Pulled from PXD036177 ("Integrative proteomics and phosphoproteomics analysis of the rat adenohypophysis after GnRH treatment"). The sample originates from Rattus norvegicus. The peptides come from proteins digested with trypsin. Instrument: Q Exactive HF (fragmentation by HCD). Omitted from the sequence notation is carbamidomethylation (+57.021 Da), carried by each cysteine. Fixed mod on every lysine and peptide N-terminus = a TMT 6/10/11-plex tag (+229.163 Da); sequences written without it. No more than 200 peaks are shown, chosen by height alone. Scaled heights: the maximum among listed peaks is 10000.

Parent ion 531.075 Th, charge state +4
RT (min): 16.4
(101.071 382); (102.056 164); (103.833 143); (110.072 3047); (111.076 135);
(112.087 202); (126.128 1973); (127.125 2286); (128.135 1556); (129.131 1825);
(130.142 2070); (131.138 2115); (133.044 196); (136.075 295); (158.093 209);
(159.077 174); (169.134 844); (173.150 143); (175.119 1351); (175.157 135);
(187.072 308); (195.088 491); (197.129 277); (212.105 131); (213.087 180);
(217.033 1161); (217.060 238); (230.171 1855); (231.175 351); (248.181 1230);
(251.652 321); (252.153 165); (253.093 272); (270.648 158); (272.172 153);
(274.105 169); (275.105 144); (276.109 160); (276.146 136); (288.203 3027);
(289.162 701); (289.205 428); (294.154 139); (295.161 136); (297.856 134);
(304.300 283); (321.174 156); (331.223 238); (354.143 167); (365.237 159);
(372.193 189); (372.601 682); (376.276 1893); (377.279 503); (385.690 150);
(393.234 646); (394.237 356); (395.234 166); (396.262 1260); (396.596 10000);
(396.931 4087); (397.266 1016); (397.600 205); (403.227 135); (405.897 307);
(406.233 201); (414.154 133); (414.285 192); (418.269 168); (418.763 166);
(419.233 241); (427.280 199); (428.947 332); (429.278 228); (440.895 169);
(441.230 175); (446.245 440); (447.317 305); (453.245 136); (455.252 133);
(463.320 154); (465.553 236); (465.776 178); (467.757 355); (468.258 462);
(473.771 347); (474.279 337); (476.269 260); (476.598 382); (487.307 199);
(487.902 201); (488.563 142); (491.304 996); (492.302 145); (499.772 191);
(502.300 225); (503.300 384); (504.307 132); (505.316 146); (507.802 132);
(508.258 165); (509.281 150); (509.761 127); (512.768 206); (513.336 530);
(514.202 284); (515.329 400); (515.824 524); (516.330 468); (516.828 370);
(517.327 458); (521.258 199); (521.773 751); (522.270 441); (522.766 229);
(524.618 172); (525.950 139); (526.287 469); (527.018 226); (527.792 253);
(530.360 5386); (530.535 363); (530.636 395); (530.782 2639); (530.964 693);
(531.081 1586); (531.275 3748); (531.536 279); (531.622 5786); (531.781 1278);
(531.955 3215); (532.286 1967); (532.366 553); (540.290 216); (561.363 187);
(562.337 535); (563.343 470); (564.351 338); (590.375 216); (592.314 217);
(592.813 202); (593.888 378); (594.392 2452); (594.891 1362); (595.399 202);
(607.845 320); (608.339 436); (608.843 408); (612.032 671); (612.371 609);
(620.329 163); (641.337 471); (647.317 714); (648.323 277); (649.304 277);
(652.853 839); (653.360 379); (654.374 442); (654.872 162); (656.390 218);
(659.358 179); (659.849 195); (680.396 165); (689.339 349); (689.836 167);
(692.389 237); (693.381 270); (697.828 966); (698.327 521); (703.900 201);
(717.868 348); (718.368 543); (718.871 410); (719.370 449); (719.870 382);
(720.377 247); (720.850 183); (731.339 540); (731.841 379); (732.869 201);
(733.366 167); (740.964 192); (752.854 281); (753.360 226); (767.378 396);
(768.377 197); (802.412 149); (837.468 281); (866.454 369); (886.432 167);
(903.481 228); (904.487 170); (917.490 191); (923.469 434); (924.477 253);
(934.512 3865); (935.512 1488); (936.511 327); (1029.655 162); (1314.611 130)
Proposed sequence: KKQDPPVTHDLR [0.99]
Elemental formula: C86[13C]12H164N23[15N]3O25
Theoretical neutral mass: 2120.2675 Da
Explained intensity: 44%
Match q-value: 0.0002
Neutral mass: 2120.271 Da
Order not shown by the fragments: K1-D4, P6-V7
Assignments: immonium Q 101.071, immonium H 110.072, immonium H iso1 111.076, immonium R-NH3 112.087, tag reporter 126.128, tag reporter 127.125, tag reporter 128.135, tag reporter 129.131, tag reporter 130.142, tag reporter 131.138, y1-NH3 158.093, internal-PV-CO 169.134, y1 175.119, internal-PV 197.129, internal-DP 213.087, cleaved tag 230.171, cleaved tag iso1 231.175, internal-HD 253.093, y4++ 270.648, y2 288.203, y2 iso1 289.205, y5++ 321.174, internal-THD 354.143, b4+++ 396.596, b4+++ iso1 396.931, b4+++ iso2 397.266, b4+++ iso3 397.600, y3 403.227, y7++ 419.233, b5+++ 428.947, b5+++ iso1 429.278, y8++ 467.757, internal-PPVTH 532.286, y4 540.290, b4++ 594.392, b4++ iso1 594.891, b10+++ 612.032, b10+++ iso1 612.371, y5 641.337, internal-PPVTHD 647.317, internal-PPVTHD iso1 648.323, y8-NH3 917.490, y8 934.512, y8 iso1 935.512, y8 iso2 936.511